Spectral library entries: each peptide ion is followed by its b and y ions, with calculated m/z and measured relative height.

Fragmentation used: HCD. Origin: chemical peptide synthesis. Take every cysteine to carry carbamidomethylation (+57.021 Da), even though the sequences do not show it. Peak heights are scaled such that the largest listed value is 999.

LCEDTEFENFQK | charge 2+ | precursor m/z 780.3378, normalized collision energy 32
147.113 178 y1
274.122 999 b2
275.171 217 y2
403.165 125 b3
422.240 358 y3
518.192 109 b4
536.283 556 y4
619.239 27 b5
665.325 377 y5
723.796 66 y11(2+)
748.282 37 b6
812.394 620 y6
895.350 17 b7
941.436 337 y7
1042.484 397 y8
1138.436 9 b9
1157.511 545 y9
1286.554 696 y10
1446.584 84 y11

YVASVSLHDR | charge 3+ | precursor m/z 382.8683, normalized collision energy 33
175.119 492 y1
214.106 120 y3(2+)
263.139 86 b2
270.648 61 y4(2+)
290.146 124 y2
314.164 195 y5(2+)
363.698 107 y6(2+)
407.214 79 y7(2+)
427.205 364 y3
442.733 27 y8(2+)
540.289 254 y4
627.321 999 y5
726.389 222 y6
813.421 188 y7
884.458 50 y8

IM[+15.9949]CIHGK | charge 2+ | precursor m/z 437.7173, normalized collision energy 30
147.113 624 y1
204.134 443 y2
261.127 85 b2
341.193 404 y3
381.175 482 y6(2+)
421.157 85 b3
454.277 94 y4
614.308 999 y5
761.343 854 y6